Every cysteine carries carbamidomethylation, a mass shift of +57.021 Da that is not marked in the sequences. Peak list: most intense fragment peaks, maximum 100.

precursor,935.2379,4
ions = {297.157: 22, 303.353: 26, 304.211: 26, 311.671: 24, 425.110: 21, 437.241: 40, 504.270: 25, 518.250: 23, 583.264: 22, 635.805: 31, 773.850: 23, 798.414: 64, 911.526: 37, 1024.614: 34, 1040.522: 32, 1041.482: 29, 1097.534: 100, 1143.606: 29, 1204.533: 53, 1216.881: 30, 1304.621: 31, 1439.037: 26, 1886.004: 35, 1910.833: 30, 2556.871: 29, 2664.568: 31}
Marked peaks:
* 798.414 = y6
* 1040.522 = y9
* 1097.534 = y10
* 1886.004 = y17
* 583.264 = b5
* 1041.482 = b9
* 1204.533 = b10
* 437.241 = int(PPEL)
Candidate peptides: {"VSVHCPVFDYVPPELITLFISNIGGNAPSYIYR": "low"}

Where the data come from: The sample under study is from Homo sapiens. Recorded for this sample: strain: MDA-MB-231; material: conditioned medium (secretome); health: breast cancer; time: 48 h conditioning. Digest: trypsin. Instrument | Q Exactive HF.